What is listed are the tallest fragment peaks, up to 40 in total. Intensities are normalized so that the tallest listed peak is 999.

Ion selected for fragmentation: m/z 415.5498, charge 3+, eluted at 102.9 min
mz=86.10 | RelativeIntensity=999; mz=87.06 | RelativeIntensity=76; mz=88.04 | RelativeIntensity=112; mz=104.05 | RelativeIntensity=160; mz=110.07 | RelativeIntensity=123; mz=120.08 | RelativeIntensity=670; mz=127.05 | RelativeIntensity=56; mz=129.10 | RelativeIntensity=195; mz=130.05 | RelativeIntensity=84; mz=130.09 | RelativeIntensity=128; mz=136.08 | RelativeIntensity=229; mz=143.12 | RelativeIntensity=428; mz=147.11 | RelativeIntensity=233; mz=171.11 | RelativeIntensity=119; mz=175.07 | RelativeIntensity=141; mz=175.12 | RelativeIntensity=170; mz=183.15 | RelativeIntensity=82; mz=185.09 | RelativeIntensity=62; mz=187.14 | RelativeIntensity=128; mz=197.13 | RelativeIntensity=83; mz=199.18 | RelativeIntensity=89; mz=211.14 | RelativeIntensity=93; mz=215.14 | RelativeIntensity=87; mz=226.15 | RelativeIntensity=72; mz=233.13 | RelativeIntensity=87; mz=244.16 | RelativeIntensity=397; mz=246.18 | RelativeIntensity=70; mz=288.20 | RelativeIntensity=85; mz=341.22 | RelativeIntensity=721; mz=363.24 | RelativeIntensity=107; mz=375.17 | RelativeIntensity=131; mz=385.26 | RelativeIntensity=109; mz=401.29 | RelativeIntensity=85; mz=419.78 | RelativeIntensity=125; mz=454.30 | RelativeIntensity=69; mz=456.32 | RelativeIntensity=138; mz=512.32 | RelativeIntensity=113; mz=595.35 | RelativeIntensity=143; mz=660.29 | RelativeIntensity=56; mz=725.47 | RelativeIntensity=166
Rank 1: GLDPYNMLPPK
Probability: 99%
Alternative assignments: none
PTMs: none; Formula: C57H89N13O16S; Precursor mass error: +0.4 ppm; Intensity explained: 60%; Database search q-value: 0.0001; Residues whose order the peaks leave open: G1-L2, D3-N6
What each peak is:
imm(L/I) 86.10
y3 341.22
a2 143.12
y2 244.16
y1 147.11
imm(Y) 136.08
y1-H2O 129.10
imm(M) 104.05
int PYN 375.17
y1-NH3 130.09
b2 171.11
imm(D) 88.04
int LP 211.14
int LP-CO 183.15
imm(N) 87.06
y2-H2O 226.15
y4 454.30
b6 660.29

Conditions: The material is from Mus musculus. Conditions of this sample: genotype: wild type. The enzyme used for digestion was trypsin. Acquisition details: instrument Q Exactive Plus, fragmentation HCD.